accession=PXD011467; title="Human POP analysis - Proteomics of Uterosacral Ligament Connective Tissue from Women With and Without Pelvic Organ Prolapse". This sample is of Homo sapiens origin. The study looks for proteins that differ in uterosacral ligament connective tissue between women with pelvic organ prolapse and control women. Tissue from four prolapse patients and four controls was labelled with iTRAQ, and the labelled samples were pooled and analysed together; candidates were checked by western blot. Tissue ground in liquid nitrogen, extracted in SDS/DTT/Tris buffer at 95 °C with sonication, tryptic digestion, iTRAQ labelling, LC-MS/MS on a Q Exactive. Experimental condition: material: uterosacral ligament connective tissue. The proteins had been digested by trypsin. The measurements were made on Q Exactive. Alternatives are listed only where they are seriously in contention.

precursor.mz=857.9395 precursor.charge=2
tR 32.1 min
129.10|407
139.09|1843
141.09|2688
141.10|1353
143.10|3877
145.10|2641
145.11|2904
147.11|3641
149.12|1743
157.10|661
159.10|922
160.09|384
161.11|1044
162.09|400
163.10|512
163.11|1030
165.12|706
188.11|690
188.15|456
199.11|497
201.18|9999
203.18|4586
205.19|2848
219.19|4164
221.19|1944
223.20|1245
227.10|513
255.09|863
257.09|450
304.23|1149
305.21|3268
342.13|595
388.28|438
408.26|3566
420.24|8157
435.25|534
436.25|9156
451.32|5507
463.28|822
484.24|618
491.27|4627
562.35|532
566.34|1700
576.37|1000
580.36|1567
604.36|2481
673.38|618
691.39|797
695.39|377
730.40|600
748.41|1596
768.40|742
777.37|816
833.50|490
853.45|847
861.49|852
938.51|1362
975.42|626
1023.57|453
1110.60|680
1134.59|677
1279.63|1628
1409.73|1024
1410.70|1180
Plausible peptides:
#1 (+304.21)-MPEDGLSDDK(+304.21) [0.99]
Theoretical neutral mass: 1713.8705 Da
Explained intensity: 24%
Cleavages seen: 5 of 9
Observed mass: 1713.864 Da
Residues whose order the peaks leave open: P2-D4, G5-L6, S7-D8
Annotated peaks: tag ion (305.21); PED internal (342.13); a1 (408.26); b1 (436.25); y1 (451.32); y2 (566.34); y4 (768.40); b4 (777.37); y6 (938.51); y9 (1279.63)